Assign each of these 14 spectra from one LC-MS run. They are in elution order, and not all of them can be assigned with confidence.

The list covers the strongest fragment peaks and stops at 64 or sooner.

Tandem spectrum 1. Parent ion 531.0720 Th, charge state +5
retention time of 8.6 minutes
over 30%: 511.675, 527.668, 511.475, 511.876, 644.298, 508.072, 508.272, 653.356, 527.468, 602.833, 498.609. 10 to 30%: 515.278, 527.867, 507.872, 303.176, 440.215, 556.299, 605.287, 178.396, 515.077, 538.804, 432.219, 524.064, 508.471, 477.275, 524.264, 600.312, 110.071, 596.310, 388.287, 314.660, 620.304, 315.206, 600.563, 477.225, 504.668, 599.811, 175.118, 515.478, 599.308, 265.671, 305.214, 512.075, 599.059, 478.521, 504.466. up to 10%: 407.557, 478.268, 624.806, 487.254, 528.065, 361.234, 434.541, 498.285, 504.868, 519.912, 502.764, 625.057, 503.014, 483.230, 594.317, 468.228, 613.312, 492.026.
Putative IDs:
#1 (+304.21)-RS(+79.97)VSHGSNHTQK(+304.21)PDEQR (95%)
Marked peaks:
- 110.071: immonium H
- 175.118: y1
- 265.671: b2-H3PO4++
- 303.176: y2
- 305.214: cleaved tag
- 314.660: b2++
- 315.206: b3-H3PO4++
- 432.219: y3
- 483.230: b10+++
- 511.475: parent-H3PO4^5
- 511.675: parent-H3PO4^5 isotope
- 511.876: parent-H3PO4^5 2nd isotope
- 512.075: parent-H3PO4^5 3rd isotope
- 527.468: parent-H2O^5
- 527.668: parent-NH3^5
- 527.867: parent-NH3^5 isotope
- 528.065: parent-NH3^5 2nd isotope
- 538.804: y6++
- 556.299: b8-H3PO4++
- 594.317: y7-NH3++
- 600.312: a2
- 602.833: y7++
- 605.287: b8++
- 613.312: y13+++
- 644.298: y5
- 653.356: y8++

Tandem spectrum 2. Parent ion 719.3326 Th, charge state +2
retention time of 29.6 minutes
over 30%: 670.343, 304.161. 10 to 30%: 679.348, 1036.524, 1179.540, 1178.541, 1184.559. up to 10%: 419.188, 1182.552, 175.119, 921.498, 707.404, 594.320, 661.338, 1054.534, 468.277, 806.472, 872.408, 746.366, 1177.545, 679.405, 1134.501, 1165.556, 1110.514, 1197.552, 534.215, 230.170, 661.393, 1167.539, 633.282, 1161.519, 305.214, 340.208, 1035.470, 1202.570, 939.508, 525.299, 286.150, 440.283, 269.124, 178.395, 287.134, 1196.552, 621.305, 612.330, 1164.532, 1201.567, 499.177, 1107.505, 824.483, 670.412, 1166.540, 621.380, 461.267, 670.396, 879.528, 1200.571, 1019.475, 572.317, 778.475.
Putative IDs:
#1 (+304.21)-YGS(+79.97)IVDDER (99%)
Marked peaks:
- 175.119: y1
- 286.150: y2-H2O
- 287.134: y2-NH3
- 304.161: y2
- 305.214: cleaved tag
- 419.188: y3
- 440.283: a1
- 468.277: b1
- 525.299: b2
- 534.215: y4
- 594.320: b3-H3PO4
- 633.282: y5
- 670.343: parent-H3PO4++
- 707.404: b4-H3PO4
- 746.366: y6
- 806.472: b5-H3PO4
- 872.408: y8-H3PO4
- 921.498: b6-H3PO4
- 1019.475: b6
- 1036.524: b7-H3PO4
- 1134.501: b7

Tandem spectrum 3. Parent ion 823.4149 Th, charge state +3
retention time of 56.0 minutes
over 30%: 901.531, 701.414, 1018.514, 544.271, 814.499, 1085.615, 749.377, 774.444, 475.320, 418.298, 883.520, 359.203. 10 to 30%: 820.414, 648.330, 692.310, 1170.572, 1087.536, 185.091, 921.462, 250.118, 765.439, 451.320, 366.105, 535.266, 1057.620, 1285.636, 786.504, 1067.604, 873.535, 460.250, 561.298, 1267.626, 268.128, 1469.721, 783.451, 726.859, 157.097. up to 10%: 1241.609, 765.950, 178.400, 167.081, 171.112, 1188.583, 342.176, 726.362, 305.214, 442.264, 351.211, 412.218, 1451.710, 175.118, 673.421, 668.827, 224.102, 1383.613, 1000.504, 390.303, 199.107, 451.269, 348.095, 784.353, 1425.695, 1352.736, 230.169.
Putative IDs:
#1 (+304.21)-LGPELSPSPTS(+79.97)PTATSTTPSR (98%)
Marked peaks:
- 157.097: int SP-CO
- 167.081: int SP-H2O
- 171.112: int PT-CO
- 175.118: y1
- 185.091: int SP
- 199.107: int PT
- 305.214: cleaved tag
- 342.176: y3-NH3
- 348.095: int PTS(+79.97)-H2O
- 359.203: y3
- 366.105: int PTS(+79.97)
- 390.303: a1
- 418.298: b1
- 460.250: y4
- 475.320: b2
- 544.271: y5-NH3
- 561.298: y5
- 648.330: y6
- 673.421: a4
- 692.310: y13++
- 701.414: b4
- 749.377: y7
- 784.353: y15++
- 786.504: a5
- 814.499: b5
- 820.414: y8
- 873.535: a6
- 883.520: b6-H2O
- 901.531: b6
- 921.462: y9
- 1000.504: y10-H2O
- 1018.514: y10
- 1057.620: a8
- 1067.604: b8-H2O
- 1085.615: b8
- 1087.536: y11-H3PO4
- 1188.583: y12-H3PO4
- 1285.636: y13-H3PO4
- 1352.736: b11-H3PO4
- 1383.613: y13
- 1469.721: y15-H3PO4

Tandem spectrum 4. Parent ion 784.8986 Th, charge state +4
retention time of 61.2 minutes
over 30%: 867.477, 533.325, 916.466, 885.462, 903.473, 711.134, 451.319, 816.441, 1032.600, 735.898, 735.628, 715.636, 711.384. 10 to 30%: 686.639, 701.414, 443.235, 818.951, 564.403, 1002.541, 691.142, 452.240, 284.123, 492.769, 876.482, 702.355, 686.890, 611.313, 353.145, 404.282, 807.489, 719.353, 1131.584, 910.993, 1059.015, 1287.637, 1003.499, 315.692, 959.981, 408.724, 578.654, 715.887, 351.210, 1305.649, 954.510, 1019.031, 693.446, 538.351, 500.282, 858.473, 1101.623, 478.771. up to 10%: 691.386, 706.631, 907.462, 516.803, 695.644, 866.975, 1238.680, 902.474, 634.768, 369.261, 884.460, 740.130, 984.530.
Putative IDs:
#1 (+304.21)-VEPADSVESSPPSITHS(+79.97)PQNELK(+304.21) (95%)
Marked peaks:
- 284.123: int PAD
- 404.282: b1
- 451.319: y1
- 516.803: y6++
- 533.325: b2
- 564.403: y2
- 611.313: y13+++
- 693.446: y3
- 701.414: b4
- 719.353: y9++
- 807.489: y4
- 816.441: b5
- 818.951: y12-H3PO4++
- 867.477: y13-H3PO4++
- 885.462: b6-H2O
- 903.473: b6
- 907.462: y13-H2O++
- 910.993: y14-H3PO4++
- 916.466: y13++
- 954.510: y15-H3PO4++
- 959.981: y14++
- 984.530: b7-H2O
- 1002.541: b7
- 1003.499: y15++
- 1019.031: y16-H3PO4++
- 1032.600: y6
- 1059.015: y16-H2O++
- 1101.623: y7-H3PO4
- 1131.584: b8
- 1238.680: y8-H3PO4
- 1287.637: b10-H2O
- 1305.649: b10

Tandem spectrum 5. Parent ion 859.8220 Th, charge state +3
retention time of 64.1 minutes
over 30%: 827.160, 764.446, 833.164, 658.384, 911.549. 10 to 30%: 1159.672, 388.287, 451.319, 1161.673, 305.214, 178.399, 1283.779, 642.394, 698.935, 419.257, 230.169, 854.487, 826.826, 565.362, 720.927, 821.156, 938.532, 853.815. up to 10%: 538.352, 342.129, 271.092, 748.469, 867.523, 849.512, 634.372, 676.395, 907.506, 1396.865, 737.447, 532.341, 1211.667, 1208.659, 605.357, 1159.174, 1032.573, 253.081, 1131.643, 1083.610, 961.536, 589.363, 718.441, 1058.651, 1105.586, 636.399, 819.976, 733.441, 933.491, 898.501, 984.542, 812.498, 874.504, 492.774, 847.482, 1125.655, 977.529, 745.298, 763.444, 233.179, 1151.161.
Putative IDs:
#1 (+304.21)-NLGS(+79.97)PTQVISK(+304.21)PESK(+304.21) (98%)
Marked peaks:
- 305.214: cleaved tag
- 419.257: b1
- 451.319: y1
- 532.341: b2
- 538.352: y2
- 589.363: b3
- 642.394: y6++
- 658.384: b4-H3PO4
- 698.935: y7++
- 748.469: y8++
- 764.446: y4
- 812.498: y9++
- 827.160: parent-H3PO4+++
- 853.815: parent-H2O+++
- 898.501: b11-H2O++
- 907.506: b11++
- 911.549: y11++
- 984.542: b7-H3PO4
- 1083.610: b8-H3PO4
- 1283.779: y6
- 1396.865: y7

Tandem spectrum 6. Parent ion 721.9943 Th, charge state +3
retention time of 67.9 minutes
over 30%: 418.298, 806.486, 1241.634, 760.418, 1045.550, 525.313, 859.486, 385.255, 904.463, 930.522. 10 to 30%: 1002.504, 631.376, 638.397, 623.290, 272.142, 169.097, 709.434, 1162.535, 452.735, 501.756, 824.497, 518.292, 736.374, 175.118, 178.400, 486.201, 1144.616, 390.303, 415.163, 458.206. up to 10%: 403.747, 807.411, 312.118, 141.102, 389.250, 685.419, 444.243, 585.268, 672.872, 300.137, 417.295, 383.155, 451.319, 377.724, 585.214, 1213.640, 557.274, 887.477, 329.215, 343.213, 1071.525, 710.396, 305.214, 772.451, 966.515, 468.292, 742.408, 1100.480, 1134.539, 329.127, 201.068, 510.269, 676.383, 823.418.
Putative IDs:
#1 (+304.21)-LPS(+79.97)TSDDC(+57.02)PAIGT(+79.97)PLR (60%)
#2 (+304.21)-LPST(+79.97)SDDC(+57.02)PAIGT(+79.97)PLR (25%)
#3 (+304.21)-LPSTS(+79.97)DDC(+57.02)PAIGT(+79.97)PLR (10%)
Marked peaks for the leading candidate:
- 141.102: int PA-CO
- 169.097: int PA
- 175.118: y1
- 305.214: cleaved tag
- 329.127: int C(+57.02)PA
- 385.255: y3
- 390.303: a1
- 403.747: y8-H3PO4++
- 418.298: b1
- 452.735: y8++
- 468.292: y4-H3PO4
- 525.313: y5-H3PO4
- 623.290: y5
- 638.397: y6-H3PO4
- 685.419: b4-H3PO4
- 709.434: y7-H3PO4
- 736.374: y6
- 772.451: b5-H3PO4
- 806.486: y8-H3PO4
- 807.411: y7
- 887.477: b6-H3PO4
- 904.463: y8
- 966.515: y9-H3PO4
- 1002.504: b7-H3PO4
- 1100.480: b7
- 1162.535: b8-H3PO4

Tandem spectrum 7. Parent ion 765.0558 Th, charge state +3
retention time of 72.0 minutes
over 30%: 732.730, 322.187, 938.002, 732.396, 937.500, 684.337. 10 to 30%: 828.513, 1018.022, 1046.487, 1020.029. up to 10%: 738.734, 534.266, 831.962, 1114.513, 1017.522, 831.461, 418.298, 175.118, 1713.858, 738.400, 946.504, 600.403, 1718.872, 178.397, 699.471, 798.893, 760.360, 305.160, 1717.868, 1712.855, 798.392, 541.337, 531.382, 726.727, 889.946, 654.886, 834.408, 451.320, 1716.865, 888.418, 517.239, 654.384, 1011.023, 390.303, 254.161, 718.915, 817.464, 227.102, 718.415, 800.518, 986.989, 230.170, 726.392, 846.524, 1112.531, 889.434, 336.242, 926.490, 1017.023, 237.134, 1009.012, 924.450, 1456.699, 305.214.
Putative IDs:
#1 (+304.21)-LIS(+79.97)VEPRPEQPEPDFR (99%)
Marked peaks:
- 175.118: y1
- 227.102: int EP
- 254.161: int PR
- 305.160: y2-NH3
- 305.214: cleaved tag
- 322.187: y2
- 390.303: a1
- 418.298: b1
- 517.239: y4-NH3
- 531.382: b2
- 534.266: y4
- 541.337: b7-H3PO4++
- 600.403: b3-H3PO4
- 654.384: b9-H3PO4++
- 654.886: b9-H3PO4++ isotope
- 684.337: y11++
- 699.471: b4-H3PO4
- 718.415: b10-H3PO4++
- 718.915: b10-H3PO4++ isotope
- 732.396: parent-H3PO4+++
- 732.730: parent-H3PO4+++ isotope
- 760.360: y6
- 798.392: y13++
- 798.893: y13++ isotope
- 828.513: b5-H3PO4
- 831.461: b12-H3PO4++
- 831.962: b12-H3PO4++ isotope
- 888.418: y7
- 926.490: b5
- 937.500: b14-H3PO4++
- 938.002: b14-H3PO4++ isotope
- 1114.513: y9

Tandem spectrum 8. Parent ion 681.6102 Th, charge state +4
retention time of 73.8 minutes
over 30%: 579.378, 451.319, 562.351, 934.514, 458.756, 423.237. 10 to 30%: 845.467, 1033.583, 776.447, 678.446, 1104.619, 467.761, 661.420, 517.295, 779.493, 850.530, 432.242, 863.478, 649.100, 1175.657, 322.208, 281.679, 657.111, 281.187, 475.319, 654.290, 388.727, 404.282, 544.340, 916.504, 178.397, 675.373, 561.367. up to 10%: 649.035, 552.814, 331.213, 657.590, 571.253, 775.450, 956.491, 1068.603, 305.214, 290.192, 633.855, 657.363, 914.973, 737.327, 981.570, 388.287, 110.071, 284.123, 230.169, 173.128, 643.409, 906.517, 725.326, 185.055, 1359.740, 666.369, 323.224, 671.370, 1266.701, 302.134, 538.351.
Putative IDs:
#1 (+304.21)-VASVDSAVAATT(+79.97)PTSMATVQK(+304.21) (95%)
Marked peaks:
- 281.679: y2-NH3++
- 284.123: int SVD-H2O
- 290.192: y2++
- 302.134: int SVD
- 305.214: cleaved tag
- 331.213: y3-NH3++
- 404.282: b1
- 451.319: y1
- 475.319: b2
- 544.340: b3-H2O
- 561.367: y2-H2O
- 562.351: b3
- 579.378: y2
- 633.855: y9++
- 643.409: b4-H2O
- 657.111: parent-H3PO4++++
- 657.363: parent-H3PO4++++ isotope
- 661.420: b4
- 675.373: y10-H3PO4++
- 678.446: y3
- 776.447: b5
- 779.493: y4
- 845.467: b6-H2O
- 850.530: y5
- 863.478: b6
- 906.517: a7
- 916.504: b7-H2O
- 934.514: b7
- 981.570: y6
- 1033.583: b8
- 1068.603: y7
- 1104.619: b9
- 1175.657: b10
- 1266.701: y9
- 1359.740: b12-H3PO4

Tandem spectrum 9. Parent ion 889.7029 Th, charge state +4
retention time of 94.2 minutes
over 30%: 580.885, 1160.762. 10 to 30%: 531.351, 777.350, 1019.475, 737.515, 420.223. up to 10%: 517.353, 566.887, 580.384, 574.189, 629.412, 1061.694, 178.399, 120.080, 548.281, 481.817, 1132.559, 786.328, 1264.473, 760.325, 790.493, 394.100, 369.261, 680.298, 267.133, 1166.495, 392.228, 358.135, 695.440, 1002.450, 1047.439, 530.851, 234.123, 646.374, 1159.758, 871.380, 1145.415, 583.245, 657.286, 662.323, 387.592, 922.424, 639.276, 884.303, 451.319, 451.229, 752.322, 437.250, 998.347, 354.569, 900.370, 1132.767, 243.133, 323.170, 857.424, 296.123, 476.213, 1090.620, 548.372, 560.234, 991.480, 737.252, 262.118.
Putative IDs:
#1 (+304.21)-K(+304.21)PQVVPPPQQNDLEIPES(+79.97)PTYENFT (85%)
Marked peaks:
- 120.080: immonium F
- 234.123: int NF-CO
- 243.133: int LE
- 262.118: int NF
- 267.133: y2
- 323.170: int PPQ
- 358.135: int QND
- 369.261: b1++
- 394.100: int PES(+79.97)
- 420.223: int PPPQ
- 451.229: int PPQQ
- 481.817: b3++
- 531.351: b4++
- 548.281: int PPPQQ
- 580.885: b5++
- 583.245: int PQQND
- 629.412: b6++
- 662.323: int PPPQQN
- 680.298: int PPQQND
- 737.515: b1
- 752.322: int PTYENF
- 790.493: b9++
- 871.380: y7
- 1061.694: b4
- 1132.767: a5
- 1160.762: b5
- 1166.495: y10-H3PO4
- 1264.473: y10

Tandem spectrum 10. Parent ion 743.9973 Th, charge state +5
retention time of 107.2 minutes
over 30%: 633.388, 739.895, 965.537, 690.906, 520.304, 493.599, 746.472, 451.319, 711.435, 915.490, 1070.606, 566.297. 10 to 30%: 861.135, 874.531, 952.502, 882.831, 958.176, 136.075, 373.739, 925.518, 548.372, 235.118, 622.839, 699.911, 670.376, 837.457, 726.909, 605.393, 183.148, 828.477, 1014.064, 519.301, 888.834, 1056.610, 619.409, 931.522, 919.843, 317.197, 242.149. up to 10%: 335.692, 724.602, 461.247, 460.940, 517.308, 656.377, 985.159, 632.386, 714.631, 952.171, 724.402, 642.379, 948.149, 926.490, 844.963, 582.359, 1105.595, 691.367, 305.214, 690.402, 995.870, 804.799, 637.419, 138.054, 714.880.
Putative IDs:
#1 (+304.21)-TNILQYASTRPPTLS(+79.97)PIPHIPRS(+79.97)PYK(+304.21) (95%)
Marked peaks:
- 136.075: immonium Y
- 235.118: int PH
- 242.149: int LQ
- 305.214: cleaved tag
- 451.319: y1
- 461.247: y8+++
- 493.599: y9+++
- 517.308: y6-H3PO4++
- 520.304: b2
- 566.297: y6++
- 605.393: a3
- 622.839: y7++
- 633.388: b3
- 642.379: y8-H3PO4++
- 690.906: y9-H3PO4++
- 691.367: y8++
- 711.435: y3
- 724.402: parent-H3PO4^5
- 724.602: parent-H3PO4^5 isotope
- 726.909: b10++
- 739.895: y9++
- 746.472: b4
- 844.963: y11++
- 874.531: b5
- 948.149: y21+++
- 965.537: b15-H3PO4++
- 1014.064: b16-H3PO4++
- 1070.606: b17-H3PO4++

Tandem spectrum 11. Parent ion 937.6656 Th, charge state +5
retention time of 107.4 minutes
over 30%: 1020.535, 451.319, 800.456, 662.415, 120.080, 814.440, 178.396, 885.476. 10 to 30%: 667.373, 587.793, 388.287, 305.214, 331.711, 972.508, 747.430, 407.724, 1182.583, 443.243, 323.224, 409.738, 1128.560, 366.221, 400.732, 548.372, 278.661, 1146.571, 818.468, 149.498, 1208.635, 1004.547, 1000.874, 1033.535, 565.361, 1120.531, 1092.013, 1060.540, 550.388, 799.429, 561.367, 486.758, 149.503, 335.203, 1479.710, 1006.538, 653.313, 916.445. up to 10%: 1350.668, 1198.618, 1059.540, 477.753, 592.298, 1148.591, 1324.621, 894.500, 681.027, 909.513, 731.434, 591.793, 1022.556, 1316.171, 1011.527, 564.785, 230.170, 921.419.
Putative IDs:
#1 (+304.21)-TFGGFASSSFGEQK(+304.21)PTGTFSSGGGSVASQGFGFSS(+79.97)PNK(+304.21) (90%)
Marked peaks:
- 120.080: immonium F
- 305.214: cleaved tag
- 331.711: y3++
- 366.221: y4-H3PO4++
- 409.738: y5-H3PO4++
- 451.319: y1
- 561.367: int QK(+304.21)
- 565.361: y2
- 662.415: y3
- 667.373: b4
- 731.434: y4-H3PO4
- 747.430: int GEQK(+304.21)
- 814.440: b5
- 818.468: y5-H3PO4
- 885.476: b6
- 916.445: y5
- 972.508: b7
- 1011.527: b14-H2O++
- 1020.535: b14++
- 1022.556: y7-H3PO4
- 1059.540: b8
- 1060.540: b15-NH3++
- 1120.531: y7
- 1128.560: b9-H2O
- 1146.571: b9
- 1198.618: b18++
- 1324.621: y9
- 1350.668: b11
- 1479.710: b12

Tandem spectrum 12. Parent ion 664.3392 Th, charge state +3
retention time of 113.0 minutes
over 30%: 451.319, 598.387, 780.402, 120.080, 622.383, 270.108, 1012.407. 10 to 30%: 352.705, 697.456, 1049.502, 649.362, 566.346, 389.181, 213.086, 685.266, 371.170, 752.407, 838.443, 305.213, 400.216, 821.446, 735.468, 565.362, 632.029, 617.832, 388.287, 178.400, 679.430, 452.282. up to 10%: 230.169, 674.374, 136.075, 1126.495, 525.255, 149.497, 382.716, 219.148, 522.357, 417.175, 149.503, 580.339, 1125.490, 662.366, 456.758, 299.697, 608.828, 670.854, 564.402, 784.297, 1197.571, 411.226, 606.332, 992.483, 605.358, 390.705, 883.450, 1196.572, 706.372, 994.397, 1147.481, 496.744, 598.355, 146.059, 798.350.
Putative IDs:
#1 (+304.21)-FQS(+79.97)MPDGFVFK(+304.21) (99%)
Marked peaks:
- 120.080: immonium F
- 213.086: int PD
- 270.108: int PDG
- 299.697: y2++
- 305.213: cleaved tag
- 417.175: int PDGF
- 451.319: y1
- 452.282: b1
- 580.339: b2
- 598.387: y2
- 649.362: b3-H3PO4
- 697.456: y3
- 780.402: b4-H3PO4
- 992.483: b6-H3PO4
- 1049.502: b7-H3PO4
- 1147.481: b7
- 1196.572: b8-H3PO4
- 1197.571: b8-H3PO4 isotope

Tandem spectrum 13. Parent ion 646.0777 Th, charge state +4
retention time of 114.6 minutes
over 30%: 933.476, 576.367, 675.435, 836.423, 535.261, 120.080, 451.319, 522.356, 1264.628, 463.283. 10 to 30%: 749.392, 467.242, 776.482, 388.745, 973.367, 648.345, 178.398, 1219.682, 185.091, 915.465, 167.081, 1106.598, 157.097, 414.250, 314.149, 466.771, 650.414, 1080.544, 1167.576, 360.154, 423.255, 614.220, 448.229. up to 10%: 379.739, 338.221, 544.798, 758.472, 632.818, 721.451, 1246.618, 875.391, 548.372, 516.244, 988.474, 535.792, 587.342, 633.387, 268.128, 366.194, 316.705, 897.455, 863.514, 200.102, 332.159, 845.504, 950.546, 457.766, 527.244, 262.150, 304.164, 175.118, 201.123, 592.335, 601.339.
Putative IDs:
#1 (+304.21)-SALVTSSS(+79.97)SLPSFPSTLSWSR (40%)
#2 (+304.21)-SALVTSSSS(+79.97)LPSFPSTLSWSR (30%)
#3 (+304.21)-SALVTSS(+79.97)SSLPSFPSTLSWSR (15%)
#4 (+304.21)-SALVTS(+79.97)SSSLPSFPSTLSWSR (5%)
Marked peaks for the leading candidate:
- 120.080: immonium F
- 157.097: int PS-CO
- 167.081: int PS-H2O
- 175.118: y1
- 185.091: int PS
- 201.123: int VT
- 262.150: y2
- 314.149: int PSF-H2O
- 332.159: int PSF
- 366.194: y6-H2O++
- 448.229: y3
- 463.283: b2
- 467.242: y8++
- 516.244: int PSFPS
- 535.261: y4
- 548.372: a3
- 576.367: b3
- 632.818: y11++
- 648.345: y5
- 675.435: b4
- 749.392: y6
- 758.472: b5-H2O
- 776.482: b5
- 836.423: y7
- 845.504: b6-H2O
- 863.514: b6
- 915.465: y8-H2O
- 933.476: y8
- 950.546: b7
- 1080.544: y9
- 1106.598: b9-H3PO4
- 1167.576: y10
- 1219.682: b10-H3PO4
- 1246.618: y11-H2O
- 1264.628: y11

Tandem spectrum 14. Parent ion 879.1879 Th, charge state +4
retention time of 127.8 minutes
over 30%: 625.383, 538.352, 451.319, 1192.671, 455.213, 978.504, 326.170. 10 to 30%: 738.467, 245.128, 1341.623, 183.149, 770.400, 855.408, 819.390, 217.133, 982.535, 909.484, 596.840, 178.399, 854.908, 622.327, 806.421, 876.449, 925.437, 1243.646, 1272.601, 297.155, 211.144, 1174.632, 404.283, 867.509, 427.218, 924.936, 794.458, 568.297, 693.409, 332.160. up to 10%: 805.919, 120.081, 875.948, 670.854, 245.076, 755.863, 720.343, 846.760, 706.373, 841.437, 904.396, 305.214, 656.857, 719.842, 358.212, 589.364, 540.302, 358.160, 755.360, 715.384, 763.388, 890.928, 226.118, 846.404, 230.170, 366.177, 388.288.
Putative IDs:
#1 (+304.21)-VSTTTDS(+79.97)PVS(+79.97)PAQAASPFIPLDELSSK(+304.21) (99%)
Marked peaks:
- 120.081: immonium F
- 183.149: int IP-CO
- 211.144: int IP
- 217.133: int PF-CO
- 245.076: int DE
- 245.128: int PF
- 297.155: int PAQ
- 305.214: cleaved tag
- 326.170: int PLD
- 332.160: int SPF
- 358.160: int LDE
- 358.212: int PFI
- 404.283: b1
- 451.319: y1
- 455.213: int PLDE
- 538.352: y2
- 568.297: int PLDEL
- 596.840: y8++
- 625.383: y3
- 693.409: b4
- 738.467: y4
- 794.458: b5
- 867.509: y5
- 909.484: b6
- 978.504: b7-H3PO4
- 982.535: y6
- 1174.632: b9-H3PO4
- 1192.671: y8
- 1272.601: b9
- 1341.623: b10-H3PO4

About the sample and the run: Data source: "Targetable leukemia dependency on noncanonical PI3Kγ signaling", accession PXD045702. Sampled organism(s): Homo sapiens. Conditions of this sample: extract: phosphopeptide enrichment (Fe-NTA). Digest: trypsin. Recorded with HCD fragmentation (instrument: Orbitrap Fusion Lumos).